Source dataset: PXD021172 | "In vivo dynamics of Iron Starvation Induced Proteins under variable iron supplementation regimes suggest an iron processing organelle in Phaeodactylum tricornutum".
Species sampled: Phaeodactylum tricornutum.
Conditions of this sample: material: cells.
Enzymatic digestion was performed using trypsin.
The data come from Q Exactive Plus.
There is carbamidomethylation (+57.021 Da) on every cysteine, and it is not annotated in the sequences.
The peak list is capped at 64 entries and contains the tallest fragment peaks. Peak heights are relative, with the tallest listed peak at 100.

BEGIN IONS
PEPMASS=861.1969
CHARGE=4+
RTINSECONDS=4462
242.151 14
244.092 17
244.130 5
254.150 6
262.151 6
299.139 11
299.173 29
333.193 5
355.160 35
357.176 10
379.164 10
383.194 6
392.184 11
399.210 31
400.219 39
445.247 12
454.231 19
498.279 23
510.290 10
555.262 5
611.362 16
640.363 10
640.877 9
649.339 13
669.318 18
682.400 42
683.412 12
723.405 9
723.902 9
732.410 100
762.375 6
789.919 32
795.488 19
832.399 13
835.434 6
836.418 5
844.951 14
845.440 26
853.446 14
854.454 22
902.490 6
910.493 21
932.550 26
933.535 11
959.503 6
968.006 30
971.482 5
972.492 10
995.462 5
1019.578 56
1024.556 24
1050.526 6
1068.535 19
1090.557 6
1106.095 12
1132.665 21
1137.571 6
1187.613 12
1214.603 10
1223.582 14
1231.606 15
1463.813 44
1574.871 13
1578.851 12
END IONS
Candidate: GQLTPEQVSQYYLDLQDPSFISHLALVHSR, probability 90%
PTMs: none; Monoisotopic mass: 3440.7365 Da; Precursor error: +6.4 ppm; Explained intensity: 83%; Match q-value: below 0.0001; Protein's organism: Phaeodactylum tricornutum; Residues the ladder does not order: G1-L3, P5-V8, S9-Q10, L15-Q16, P18-S19, S29-R30
Ions assigned: 262.151 y2 | 399.210 y3 | 498.279 y4 | 611.362 y5 | 682.400 y6 | 795.488 y7 | 932.550 y8 | 1019.578 y9 | 510.290 y9²⁺ | 1132.665 y10 | 640.363 y11²⁺ | 1463.813 y13 | 732.410 y13²⁺ | 1578.851 y14 | 789.919 y14²⁺ | 910.493 y16²⁺ | 968.006 y17²⁺ | 1024.556 y18²⁺ | 1106.095 y19²⁺ | 1187.613 y20²⁺ | 299.173 b3 | 400.219 b4 | 853.446 b8 | 1068.535 b10 | 1231.606 b11 | 333.193 y6-NH3²⁺ | 723.405 y13-H2O²⁺ | 723.902 y13-NH3²⁺ | 844.951 y15-H2O²⁺ | 845.440 y15-NH3²⁺ | 959.503 y17-NH3²⁺ | 383.194 b4-NH3 | 835.434 b8-H2O | 836.418 b8-NH3 | 1050.526 b10-H2O | 242.151 int QL | 244.092 int QD | 355.160 int PEQ | 357.176 int EQV | 379.164 int SQY | 392.184 int YLD | 445.247 int PSFI | 454.231 int PEQV | 669.318 int PEQVSQ